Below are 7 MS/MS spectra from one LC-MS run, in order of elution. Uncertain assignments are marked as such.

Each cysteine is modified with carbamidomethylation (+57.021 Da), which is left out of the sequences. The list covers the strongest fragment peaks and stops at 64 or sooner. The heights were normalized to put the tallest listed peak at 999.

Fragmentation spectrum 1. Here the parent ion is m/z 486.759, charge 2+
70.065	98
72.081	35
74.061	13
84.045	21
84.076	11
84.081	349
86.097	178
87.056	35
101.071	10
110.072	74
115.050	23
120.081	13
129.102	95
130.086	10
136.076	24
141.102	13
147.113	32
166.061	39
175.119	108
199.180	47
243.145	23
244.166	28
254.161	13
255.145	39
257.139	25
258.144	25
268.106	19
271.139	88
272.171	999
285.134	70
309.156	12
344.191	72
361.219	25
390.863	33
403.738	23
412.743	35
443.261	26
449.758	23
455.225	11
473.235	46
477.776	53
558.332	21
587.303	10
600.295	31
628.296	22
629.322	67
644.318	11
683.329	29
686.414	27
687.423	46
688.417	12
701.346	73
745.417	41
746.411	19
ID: TK(+114.04)ELDPR
How sure: strong, 95%
Modifications: a diglycine remnant of ubiquitin on K2
Bond coverage: 4 of 6
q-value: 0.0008
Measured neutral mass: 971.503 Da
Peak annotations:
  70.065 P immonium
  74.061 a(1)
  84.045 E-H2O immonium
  86.097 L/I immonium
  175.119 y(1)
  254.161 y(2)-H2O
  255.145 y(2)-NH3
  272.171 y(2)
  344.191 b(2)
  455.225 b(3)-H2O
  473.235 b(3)
  600.295 internal K(+114.04)ELD
  629.322 y(5)
  683.329 b(5)-H2O
  701.346 b(5)

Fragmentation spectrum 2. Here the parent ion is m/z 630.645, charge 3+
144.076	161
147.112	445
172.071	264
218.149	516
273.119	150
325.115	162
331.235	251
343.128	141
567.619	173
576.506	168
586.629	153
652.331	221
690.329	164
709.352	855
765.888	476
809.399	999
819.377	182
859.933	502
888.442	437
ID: NGTSLNK(+114.04)NKEDEDIAK
How sure: moderate, 65%
Could also be: NGTSLNKNK(+114.04)EDEDIAK (very weak, 35%)
The site of the modification is ambiguous.
Measured neutral mass: 1888.913 Da
Peak annotations, assuming the first:
  144.076 a(2)
  147.112 y(1)
  172.071 b(2)
  218.149 y(2)
  273.119 b(3)
  331.235 y(3)
  343.128 b(4)-NH3
  652.331 y(10)²⁺
  690.329 y(6)
  709.352 y(11)²⁺
  765.888 y(12)²⁺
  809.399 y(13)²⁺
  819.377 y(7)
  859.933 y(14)²⁺
  888.442 y(15)²⁺

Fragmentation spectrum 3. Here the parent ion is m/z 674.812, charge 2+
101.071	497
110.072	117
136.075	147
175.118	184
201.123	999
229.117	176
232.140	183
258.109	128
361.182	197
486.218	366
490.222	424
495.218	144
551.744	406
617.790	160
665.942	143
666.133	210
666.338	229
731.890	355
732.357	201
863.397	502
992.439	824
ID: DLQEMK(+114.04)EEGR
How sure: very strong, 99%
Modifications: a diglycine remnant of ubiquitin on K6
Bond coverage: 8 of 9
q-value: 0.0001
Measured neutral mass: 1347.609 Da
Peak annotations:
  101.071 Q immonium
  175.118 y(1)
  201.123 a(2)
  229.117 b(2)
  232.140 y(2)
  258.109 internal QE
  361.182 y(3)
  486.218 b(4)
  490.222 y(4)
  551.744 y(8)-H2O²⁺
  732.357 y(5)
  863.397 y(6)
  992.439 y(7)

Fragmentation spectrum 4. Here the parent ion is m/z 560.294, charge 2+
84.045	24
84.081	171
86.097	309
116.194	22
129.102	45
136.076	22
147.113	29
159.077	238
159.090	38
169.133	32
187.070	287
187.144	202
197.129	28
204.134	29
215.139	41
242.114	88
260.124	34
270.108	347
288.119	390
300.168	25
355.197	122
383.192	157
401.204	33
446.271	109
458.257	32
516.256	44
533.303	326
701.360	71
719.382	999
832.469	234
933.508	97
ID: DATIWSK(+114.04)GK
How sure: very strong, 99%
Modifications: a diglycine remnant of ubiquitin on K7
Bond coverage: 7 of 8
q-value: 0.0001
Measured neutral mass: 1118.573 Da
Peak annotations:
  84.081 K-NH3 immonium
  86.097 L/I immonium
  129.102 y(1)-H2O
  147.113 y(1)
  159.077 a(2)
  159.090 W immonium
  187.070 b(2)
  187.144 internal TI-CO
  197.129 internal TI-H2O
  204.134 y(2)
  215.139 internal TI
  260.124 a(3)
  270.108 b(3)-H2O
  288.119 b(3)
  300.168 internal IW
  383.192 b(4)-H2O
  401.204 b(4)
  446.271 y(3)
  458.257 y(7)-H2O²⁺
  516.256 internal WSK(+114.04)
  533.303 y(4)
  719.382 y(5)
  832.469 y(6)
  933.508 y(7)

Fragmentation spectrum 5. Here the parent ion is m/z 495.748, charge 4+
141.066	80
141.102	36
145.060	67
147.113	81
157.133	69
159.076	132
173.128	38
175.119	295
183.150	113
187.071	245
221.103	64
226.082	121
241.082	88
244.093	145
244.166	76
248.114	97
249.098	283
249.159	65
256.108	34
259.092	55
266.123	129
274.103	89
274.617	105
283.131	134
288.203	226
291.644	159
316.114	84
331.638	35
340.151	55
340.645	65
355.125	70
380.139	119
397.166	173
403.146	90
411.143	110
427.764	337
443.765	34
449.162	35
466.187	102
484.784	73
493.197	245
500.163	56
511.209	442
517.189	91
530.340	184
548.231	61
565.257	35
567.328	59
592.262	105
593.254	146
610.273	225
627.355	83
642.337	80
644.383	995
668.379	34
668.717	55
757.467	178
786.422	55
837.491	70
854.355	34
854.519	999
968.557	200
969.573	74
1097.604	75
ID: QHMNVSGEENPLNK(+114.04)LR
How sure: very strong, 99%
Modifications: a diglycine remnant of ubiquitin on K14
Bond coverage: 13 of 15
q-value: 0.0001
Measured neutral mass: 1978.963 Da
Peak annotations:
  145.060 internal SG
  159.076 internal GE-CO
  175.119 y(1)
  187.071 internal GE
  226.082 internal EN-H2O
  241.082 internal EE-H2O
  244.093 internal EN
  248.114 b(2)-H2O
  249.098 b(2)-NH3
  256.108 b(4)²⁺
  259.092 internal EE
  266.123 b(2)
  274.103 internal SGE
  288.203 y(2)
  316.114 internal GEE
  340.151 b(6)-H2O²⁺
  340.645 b(6)-NH3²⁺
  380.139 b(3)-NH3
  397.166 b(3)
  403.146 internal SGEE
  427.764 y(6)²⁺
  484.784 y(7)²⁺
  493.197 b(4)-H2O
  511.209 b(4)
  530.340 y(3)
  567.328 internal PLNK(+114.04)
  592.262 b(5)-H2O
  593.254 b(5)-NH3
  610.273 b(5)
  627.355 y(4)-NH3
  642.337 y(10)²⁺
  644.383 y(4)
  757.467 y(5)
  837.491 y(6)-NH3
  854.519 y(6)
  968.557 y(7)
  1097.604 y(8)

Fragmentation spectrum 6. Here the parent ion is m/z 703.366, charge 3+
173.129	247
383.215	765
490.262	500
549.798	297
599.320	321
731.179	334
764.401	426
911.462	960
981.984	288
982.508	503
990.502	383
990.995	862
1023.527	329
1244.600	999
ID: KPISTHTVDFAFNK(+114.04)FNK
How sure: weak, 50%
Could also be: KPISTHTVDFAFNKFNK(+114.04) (very weak, 35%)
The site of the modification is ambiguous.
Measured neutral mass: 2107.076 Da
Peak annotations, assuming the first:
  383.215 b(7)²⁺
  490.262 b(9)²⁺
  599.320 b(11)²⁺
  764.401 y(5)
  911.462 y(6)
  981.984 y(16)-NH3²⁺
  982.508 y(7)
  990.502 y(16)²⁺
  990.995 y(16)²⁺+i
  1244.600 y(9)

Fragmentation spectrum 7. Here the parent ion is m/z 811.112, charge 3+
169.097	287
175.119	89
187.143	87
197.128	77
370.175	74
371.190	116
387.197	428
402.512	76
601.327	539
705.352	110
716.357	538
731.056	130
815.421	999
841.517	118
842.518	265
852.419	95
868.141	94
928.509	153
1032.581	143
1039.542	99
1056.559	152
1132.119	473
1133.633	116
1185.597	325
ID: APPPTAK(+114.04)GVVTIEQIVDTLPDR
How sure: very strong, 99%
Modifications: a diglycine remnant of ubiquitin on K7
Bond coverage: 11 of 21
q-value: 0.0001
Measured neutral mass: 2430.314 Da
Peak annotations:
  169.097 b(2)
  175.119 y(1)
  370.175 y(3)-NH3
  371.190 internal IEQ
  387.197 y(3)
  601.327 y(5)
  716.357 y(6)
  815.421 y(7)
  928.509 y(8)
  1032.581 b(10)
  1039.542 y(9)-NH3
  1056.559 y(9)
  1132.119 y(20)²⁺
  1133.633 b(11)
  1185.597 y(10)

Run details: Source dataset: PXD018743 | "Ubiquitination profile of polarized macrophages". The sample under study is from Mus musculus. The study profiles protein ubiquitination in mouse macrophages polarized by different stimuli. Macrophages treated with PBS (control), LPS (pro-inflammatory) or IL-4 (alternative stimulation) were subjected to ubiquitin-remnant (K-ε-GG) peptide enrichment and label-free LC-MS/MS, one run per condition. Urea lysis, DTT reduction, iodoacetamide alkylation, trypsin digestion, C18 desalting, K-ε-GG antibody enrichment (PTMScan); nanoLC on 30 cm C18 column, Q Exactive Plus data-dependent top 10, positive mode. Sample conditions: material: macrophages; treatment: vehicle (PBS); extract: K-ε-GG ubiquitin remnant peptide enrichment. The proteins underwent trypsin digestion. Fragmentation technique: HCD.